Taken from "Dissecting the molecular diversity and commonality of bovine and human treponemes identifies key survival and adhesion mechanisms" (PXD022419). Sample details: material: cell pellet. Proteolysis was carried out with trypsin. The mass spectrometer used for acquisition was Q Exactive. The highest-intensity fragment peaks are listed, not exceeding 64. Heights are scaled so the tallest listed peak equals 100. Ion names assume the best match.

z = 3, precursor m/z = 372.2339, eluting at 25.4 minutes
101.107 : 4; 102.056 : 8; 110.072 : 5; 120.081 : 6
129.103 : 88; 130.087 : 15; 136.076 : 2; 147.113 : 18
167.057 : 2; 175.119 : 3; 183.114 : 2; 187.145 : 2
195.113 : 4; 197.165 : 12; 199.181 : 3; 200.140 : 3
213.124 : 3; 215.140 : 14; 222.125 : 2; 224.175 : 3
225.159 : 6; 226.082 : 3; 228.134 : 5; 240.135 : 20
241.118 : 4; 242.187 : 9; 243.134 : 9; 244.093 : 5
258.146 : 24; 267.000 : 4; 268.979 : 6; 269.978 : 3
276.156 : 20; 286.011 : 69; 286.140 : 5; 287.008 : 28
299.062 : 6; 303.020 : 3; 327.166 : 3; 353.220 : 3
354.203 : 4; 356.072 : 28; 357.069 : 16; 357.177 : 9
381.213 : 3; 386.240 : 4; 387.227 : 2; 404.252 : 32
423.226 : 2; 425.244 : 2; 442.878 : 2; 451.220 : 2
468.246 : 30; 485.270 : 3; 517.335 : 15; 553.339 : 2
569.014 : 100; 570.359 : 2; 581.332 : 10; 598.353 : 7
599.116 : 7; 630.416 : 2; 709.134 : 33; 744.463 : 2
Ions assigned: 147.113 y1 +K, 276.156 y2 +E, 404.252 y3 +K, 517.335 y4 +I, 630.416 y5 +L, 744.463 y6 +N, 242.187 b2 +KL, 485.270 b4 +EN, 598.353 b5 +L, 129.103 y1-H2O, 130.087 y1-NH3, 258.146 y2-H2O, 386.240 y3-H2O, 387.227 y3-NH3, 224.175 b2-H2O, 225.159 b2-NH3, 353.220 b3-H2O, 354.203 b3-NH3, 468.246 b4-NH3, 581.332 b5-NH3, 101.107 a1, 570.359 a5, 357.177 int LEN, 102.056 immonium E
Peptide: KLENLIKEK
Probability: 0.99
Also possible: none close
Mods: none
Calculated monoisotopic mass: 1113.6758 Da
Precursor error: +3.7 ppm
Bond coverage: 7 of 8
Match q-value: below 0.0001
Protein match: Tyrosine phenol-lyase (tpl, A0A0B7GY79)
Residues: 168-176